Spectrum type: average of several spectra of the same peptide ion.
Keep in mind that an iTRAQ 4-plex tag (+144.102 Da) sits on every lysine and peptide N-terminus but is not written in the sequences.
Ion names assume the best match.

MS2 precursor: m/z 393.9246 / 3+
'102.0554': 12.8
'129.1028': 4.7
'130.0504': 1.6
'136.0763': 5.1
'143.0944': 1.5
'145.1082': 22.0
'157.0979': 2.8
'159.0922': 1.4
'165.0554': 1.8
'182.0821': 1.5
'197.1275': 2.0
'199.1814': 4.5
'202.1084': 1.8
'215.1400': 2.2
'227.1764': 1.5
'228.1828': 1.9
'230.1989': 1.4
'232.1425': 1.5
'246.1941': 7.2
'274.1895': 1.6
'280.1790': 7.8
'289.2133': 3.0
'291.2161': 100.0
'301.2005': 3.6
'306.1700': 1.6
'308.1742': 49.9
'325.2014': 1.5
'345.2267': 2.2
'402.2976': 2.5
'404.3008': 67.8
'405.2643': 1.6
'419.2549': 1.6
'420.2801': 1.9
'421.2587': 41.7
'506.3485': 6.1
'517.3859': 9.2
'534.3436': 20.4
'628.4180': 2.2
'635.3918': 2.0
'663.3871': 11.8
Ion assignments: [(291.2161, "y1 +K"), (404.3008, "y2 +I"), (517.3859, "y3 +I"), (308.1742, "b1 +Y"), (421.2587, "b2 +I"), (534.3436, "b3 +L"), (663.3871, "b4 +E"), (274.1895, "y1-NH3"), (628.4180, "y4-H2O"), (280.1790, "a1"), (506.3485, "a3"), (635.3918, "a4"), (199.1814, "int IL-CO"), (227.1764, "int IL"), (102.0554, "E immonium"), (136.0763, "Y immonium"), (145.1082, "intact tag")]
Candidate: YILEIIK
Confidence in the match: 0.99
Modifications: only the fixed ones
Elemental formula: C52[13C]6H98N10[15N]2O13
Explained intensity: 87%
Residues the ladder does not order: none

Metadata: Source species: Plasmodium falciparum. Fragmented using HCD.